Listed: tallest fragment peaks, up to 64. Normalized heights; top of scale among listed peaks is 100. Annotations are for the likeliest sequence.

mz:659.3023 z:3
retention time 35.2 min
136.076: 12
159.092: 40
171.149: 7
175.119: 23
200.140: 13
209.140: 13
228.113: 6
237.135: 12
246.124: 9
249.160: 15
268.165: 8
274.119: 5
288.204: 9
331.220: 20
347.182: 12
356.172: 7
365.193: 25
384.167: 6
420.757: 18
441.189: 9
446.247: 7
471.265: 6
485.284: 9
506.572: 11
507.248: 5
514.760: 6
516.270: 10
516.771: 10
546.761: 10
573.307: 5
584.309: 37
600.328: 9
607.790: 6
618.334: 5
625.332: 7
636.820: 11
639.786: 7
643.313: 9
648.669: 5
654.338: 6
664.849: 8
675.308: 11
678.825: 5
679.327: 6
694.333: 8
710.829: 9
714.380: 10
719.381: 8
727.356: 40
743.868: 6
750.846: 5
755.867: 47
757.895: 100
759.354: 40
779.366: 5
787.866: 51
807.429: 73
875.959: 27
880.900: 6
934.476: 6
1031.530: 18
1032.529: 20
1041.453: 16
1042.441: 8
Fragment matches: 787.87 [y15++] | 755.87 [y15-CH4SO++] | 759.35 [y14++] | 727.36 [y14-CH4SO++] | 159.09 [imm. W] | 175.12 [y1] | 331.22 [y2] | 675.31 [y12++] | 546.76 [y9++] | 441.19 [b5-H2O] | 643.31 [y12-CH4SO++] | 710.83 [y13++] | 446.25 [y3] | 639.79 [y11++] | 514.76 [y9-CH4SO++] | 679.33 [y13-CH4SO++ isotope] | 880.90 [y16++] | 607.79 [y11-CH4SO++] | 384.17 [b4-H2O] | 750.85 [y14-NH3++] | 678.83 [y13-CH4SO++]
Match: AGSWGPAAADEM(ox)LAADDRR
Conf.: 99%
Modifications: oxidation on M12 | Formula: C81H126N26O30S | Monoisotopic mass: 1974.8854 Da | Precursor error: -0.2 ppm | Matched intensity: 37%

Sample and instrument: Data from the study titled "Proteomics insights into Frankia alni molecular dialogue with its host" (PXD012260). Sampled organism(s): Frankia alni ACN14a. Proteins briefly run into SDS-PAGE, excised as a single band, trypsin-digested; peptides analysed by nanoLC-MS/MS on a Q Exactive HF. Sample details: strain: ACN14a. Enzyme used for proteolysis: trypsin.